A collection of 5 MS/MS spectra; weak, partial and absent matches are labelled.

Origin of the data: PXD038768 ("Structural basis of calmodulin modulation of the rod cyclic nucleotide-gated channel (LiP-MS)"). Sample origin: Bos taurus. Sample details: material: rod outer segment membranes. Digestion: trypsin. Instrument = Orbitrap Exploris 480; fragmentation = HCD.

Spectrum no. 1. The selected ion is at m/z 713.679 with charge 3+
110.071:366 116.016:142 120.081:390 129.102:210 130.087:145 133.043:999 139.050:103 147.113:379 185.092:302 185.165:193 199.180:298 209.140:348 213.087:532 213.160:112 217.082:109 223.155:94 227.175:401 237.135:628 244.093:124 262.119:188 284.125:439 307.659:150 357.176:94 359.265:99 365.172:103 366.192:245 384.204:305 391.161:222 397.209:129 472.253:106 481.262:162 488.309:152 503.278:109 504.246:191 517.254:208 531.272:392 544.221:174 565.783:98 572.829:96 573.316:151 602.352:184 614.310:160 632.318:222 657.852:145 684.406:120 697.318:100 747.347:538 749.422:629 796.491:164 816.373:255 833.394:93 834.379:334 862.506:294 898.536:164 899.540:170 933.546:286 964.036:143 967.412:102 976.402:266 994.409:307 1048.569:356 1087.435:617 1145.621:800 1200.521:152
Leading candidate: HVFFTDSC(+57.02)PDALFNELVK - 99%
Taxon: Bos taurus
Cleavage: one end was not made by the enzyme
Residues whose order the peaks leave open: H1-V2, L16-V17
Matched peaks:
133.043 → imm C(cam)
1145.621 → y10
749.422 → y6
237.135 → b2
747.347 → b6
213.087 → int. PD
284.125 → int. PDA
531.272 → b4
120.081 → imm F
147.113 → y1
110.071 → imm H
1048.569 → y9
209.140 → a2
834.379 → b7
994.409 → b8
384.204 → b3
185.092 → int. PD-CO
862.506 → y7
933.546 → y8
976.402 → b8-H2O
816.373 → b7-H2O
366.192 → b3-H2O
632.318 → b5
391.161 → int. FNE
129.102 → y1-H2O
185.165 → int. LV-CO
504.246 → int. LFNE
262.119 → int. FN
602.352 → y5
614.310 → b5-H2O
488.309 → y4
573.316 → y10^2
307.659 → b5-H2O^2
130.087 → y1-NH3
397.209 → int. PDAL
244.093 → int. NE
213.160 → int. LV
217.082 → int. TD
503.278 → a4
365.172 → b6-H2O^2
359.265 → y3
357.176 → int. NEL

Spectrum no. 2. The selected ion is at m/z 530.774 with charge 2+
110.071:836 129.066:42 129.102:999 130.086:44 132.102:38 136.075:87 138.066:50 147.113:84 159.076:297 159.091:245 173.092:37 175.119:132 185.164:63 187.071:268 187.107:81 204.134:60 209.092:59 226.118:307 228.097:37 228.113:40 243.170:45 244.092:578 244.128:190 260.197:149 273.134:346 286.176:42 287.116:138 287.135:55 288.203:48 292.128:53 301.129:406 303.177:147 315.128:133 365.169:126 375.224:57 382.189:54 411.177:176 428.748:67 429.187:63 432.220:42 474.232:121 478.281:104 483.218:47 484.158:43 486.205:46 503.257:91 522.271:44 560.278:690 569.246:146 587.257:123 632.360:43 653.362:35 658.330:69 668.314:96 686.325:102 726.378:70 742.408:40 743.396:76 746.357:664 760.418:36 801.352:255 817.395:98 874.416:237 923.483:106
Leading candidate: HYQGTVDKL - 99%
Taxon: Bos taurus
Cleavage: one end was not made by the enzyme
Residues whose order the peaks leave open: none
Matched peaks:
110.071 → imm H
301.129 → b2
273.134 → a2
801.352 → b7
411.177 → b3-H2O
260.197 → y2
569.246 → b5-H2O
587.257 → b5
923.483 → y8
686.325 → b6
668.314 → b6-H2O
136.075 → imm Y
743.396 → y7-NH3
658.330 → a6
429.187 → b3
375.224 → y3
287.135 → int. QGT
486.205 → b4
243.170 → y2-NH3
632.360 → y6
742.408 → y7-H2O
132.102 → y1
760.418 → y7

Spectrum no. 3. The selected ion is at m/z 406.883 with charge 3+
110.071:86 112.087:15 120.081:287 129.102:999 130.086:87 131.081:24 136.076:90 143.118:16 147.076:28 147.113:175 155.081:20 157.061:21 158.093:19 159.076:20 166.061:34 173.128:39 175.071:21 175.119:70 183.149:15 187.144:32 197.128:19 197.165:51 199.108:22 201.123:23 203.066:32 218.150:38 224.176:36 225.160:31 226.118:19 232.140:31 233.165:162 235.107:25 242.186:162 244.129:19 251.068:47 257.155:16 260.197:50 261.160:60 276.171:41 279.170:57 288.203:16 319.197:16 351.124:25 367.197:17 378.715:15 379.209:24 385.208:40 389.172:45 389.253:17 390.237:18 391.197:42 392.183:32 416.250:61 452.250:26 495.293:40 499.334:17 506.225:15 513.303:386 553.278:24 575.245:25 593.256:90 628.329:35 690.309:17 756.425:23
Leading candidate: ISDFKDPPTAK - 99%
Taxon: Bos taurus
Cleavage: one end was not made by the enzyme
Residues whose order the peaks leave open: none
Matched peaks:
129.102 → y1-H2O
513.303 → y5
120.081 → imm F
147.113 → y1
130.086 → y1-NH3
416.250 → y4
391.197 → int. DFK
495.293 → y5-H2O
173.128 → a2
218.150 → y2
628.329 → y6
452.250 → y8^2
553.278 → y10^2
756.425 → y7
201.123 → b2
367.197 → int. PPTA
257.155 → y5^2
319.197 → y3
506.225 → int. DFKD
378.715 → y7^2

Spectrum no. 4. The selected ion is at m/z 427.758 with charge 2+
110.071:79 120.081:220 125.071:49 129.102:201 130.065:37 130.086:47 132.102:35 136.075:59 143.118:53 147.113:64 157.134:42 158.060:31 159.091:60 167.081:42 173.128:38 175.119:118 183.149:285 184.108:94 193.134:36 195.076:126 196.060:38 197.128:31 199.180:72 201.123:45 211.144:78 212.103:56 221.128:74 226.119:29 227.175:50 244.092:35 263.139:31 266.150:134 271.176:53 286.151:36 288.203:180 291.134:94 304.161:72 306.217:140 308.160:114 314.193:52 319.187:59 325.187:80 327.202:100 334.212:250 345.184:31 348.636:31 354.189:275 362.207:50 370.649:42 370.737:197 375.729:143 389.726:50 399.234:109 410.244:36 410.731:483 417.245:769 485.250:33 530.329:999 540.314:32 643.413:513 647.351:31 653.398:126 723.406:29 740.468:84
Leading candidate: NPILERL - 99%
Taxon: Bos taurus
Cleavage: one end was not made by the enzyme
Residues whose order the peaks leave open: none
Matched peaks:
530.329 → y4
417.245 → y3
643.413 → y5
183.149 → int. PI-CO
370.737 → y6^2
288.203 → y2
195.076 → b2-NH3
308.160 → b3-NH3
399.234 → y3-H2O
184.108 → a2
740.468 → y6
325.187 → b3
211.144 → int. PI
199.180 → int. IL-CO
212.103 → b2
271.176 → y2-NH3
227.175 → int. IL
362.207 → b6^2
286.151 → int. ER
132.102 → y1

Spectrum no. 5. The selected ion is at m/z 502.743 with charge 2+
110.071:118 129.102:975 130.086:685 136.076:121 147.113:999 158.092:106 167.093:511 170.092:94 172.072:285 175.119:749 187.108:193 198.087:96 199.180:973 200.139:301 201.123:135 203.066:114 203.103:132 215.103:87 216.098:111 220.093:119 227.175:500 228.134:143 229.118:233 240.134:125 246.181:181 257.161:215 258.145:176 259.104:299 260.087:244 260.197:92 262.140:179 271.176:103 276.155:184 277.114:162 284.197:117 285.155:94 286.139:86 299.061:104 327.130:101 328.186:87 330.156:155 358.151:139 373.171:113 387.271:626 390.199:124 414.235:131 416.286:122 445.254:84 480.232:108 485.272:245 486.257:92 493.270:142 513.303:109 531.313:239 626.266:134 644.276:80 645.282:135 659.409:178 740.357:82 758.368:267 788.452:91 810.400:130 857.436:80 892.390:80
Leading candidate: H(+57.02)YQGTVDK - 50%; or (+57.02)-HYQGTVDK - 35%
Taxon: Bos taurus
Matched peaks (top candidate):
147.113 → y1
129.102 → y1-H2O
130.086 → y1-NH3
167.093 → a1
262.140 → y2
258.145 → int. GTV
330.156 → a2
358.151 → b2
626.266 → b5-H2O
810.400 → y7
240.134 → int. GTV-H2O
136.076 → imm Y
110.071 → imm H
373.171 → int. GTVD
644.276 → b5